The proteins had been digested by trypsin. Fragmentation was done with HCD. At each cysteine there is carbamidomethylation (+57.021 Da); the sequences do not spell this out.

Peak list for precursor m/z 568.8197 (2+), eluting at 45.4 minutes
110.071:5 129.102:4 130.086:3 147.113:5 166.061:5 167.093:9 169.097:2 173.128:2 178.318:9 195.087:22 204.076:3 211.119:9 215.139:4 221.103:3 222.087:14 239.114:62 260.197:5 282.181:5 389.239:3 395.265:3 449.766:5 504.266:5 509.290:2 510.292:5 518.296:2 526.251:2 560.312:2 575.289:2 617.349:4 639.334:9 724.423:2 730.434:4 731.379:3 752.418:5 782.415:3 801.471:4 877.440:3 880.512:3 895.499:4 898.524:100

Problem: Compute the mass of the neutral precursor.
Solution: Multiplying (m/z − 1.00728) by 2 gives a neutral mass of 1135.625 Da.

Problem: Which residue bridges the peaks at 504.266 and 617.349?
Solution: The step is 113.083; leucine or isoleucine (L/I) has residue mass 113.084 and matches it.

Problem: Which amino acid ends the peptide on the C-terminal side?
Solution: K, that is, lysine.

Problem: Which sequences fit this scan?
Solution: THPALIDELK
ID confidence: almost certain
Close rivals: none

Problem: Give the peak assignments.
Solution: 898.524 (y8), 239.114 (b2), 639.334 (int PALIDE), 211.119 (a2), 282.181 (int PAL), 147.113 (y1), 260.197 (y2), 510.292 (int PALID), 449.766 (y8^2+), 110.071 (immonium H), 504.266 (y4), 801.471 (y7), 730.434 (y6), 129.102 (y1-18), 617.349 (y5), 395.265 (int PALI), 877.440 (b8), 221.103 (b2-18), 130.086 (y1-17), 880.512 (y8-18), 389.239 (y3), 518.296 (y9^2+), 169.097 (int PA), 509.290 (y9-18^2+)

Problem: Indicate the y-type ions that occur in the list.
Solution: y1, y2, y3, y4, y5, y6, y7, y8 and y9.